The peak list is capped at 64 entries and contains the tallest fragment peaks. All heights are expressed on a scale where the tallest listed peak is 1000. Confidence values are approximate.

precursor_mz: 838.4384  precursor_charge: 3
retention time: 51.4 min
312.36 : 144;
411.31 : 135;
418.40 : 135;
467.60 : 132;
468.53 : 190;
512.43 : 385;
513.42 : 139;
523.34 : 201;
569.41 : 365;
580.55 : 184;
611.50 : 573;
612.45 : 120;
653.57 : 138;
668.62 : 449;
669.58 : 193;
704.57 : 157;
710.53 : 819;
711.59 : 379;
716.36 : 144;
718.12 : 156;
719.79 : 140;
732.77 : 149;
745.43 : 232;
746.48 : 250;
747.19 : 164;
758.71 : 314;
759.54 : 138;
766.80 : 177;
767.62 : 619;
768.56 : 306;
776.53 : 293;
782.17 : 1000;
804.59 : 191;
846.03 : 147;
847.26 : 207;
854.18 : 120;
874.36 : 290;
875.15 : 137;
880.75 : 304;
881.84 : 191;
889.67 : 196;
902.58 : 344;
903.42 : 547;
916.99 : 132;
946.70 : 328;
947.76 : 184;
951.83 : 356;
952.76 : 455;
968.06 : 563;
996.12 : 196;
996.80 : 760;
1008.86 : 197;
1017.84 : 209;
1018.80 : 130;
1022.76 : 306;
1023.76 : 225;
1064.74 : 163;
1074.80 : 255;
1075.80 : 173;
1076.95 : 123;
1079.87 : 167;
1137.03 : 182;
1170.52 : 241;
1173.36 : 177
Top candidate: AVAGSHPVAVQC[+57.0215]QE[+57.0215]AQLVVTVHR
Probability correct: 35%
Could also be: AVAGSH[+57.0215]PVAVQC[+57.0215]QEAQLVVTVHR (15%); [+57.0215]-AVAGSHPVAVQC[+57.0215]QEAQLVVTVHR (5%)
Annotated peaks, taking the likeliest candidate: y2 +HR (312.36); y3 +V (411.31); y4 +T (512.43); y5 +V (611.50); y6 +V (710.53); y8 +QL (951.83); y9 +A (1022.76); y17++ (996.12); y18++ +H (1064.74); y20++ +GS (1137.03); b6 (523.34); b10 (889.67); b13++ +QC[+57.0215]Q (653.57); b14++ +E[+57.0215] (746.48); b16++ +AQ (846.03); b17++ +L (902.58); b22++ (1170.52); b12-H2O++ (580.55); b15++ or y21+++ (782.17); y4 isotope (513.42); y5 isotope (612.45); y6 isotope (711.59); y9 isotope (1023.76)

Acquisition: Species sampled: Gallus gallus. Sample conditions: strain: Lohmann Tradition laying hens; material: egg vitelline membrane; time: 28 days storage; treatment: storage at 4 °C. The proteins underwent trypsin digestion. The mass spectrometer used for acquisition was LTQ Orbitrap Velos. The fragment scans are low resolution (about ±0.5 m/z).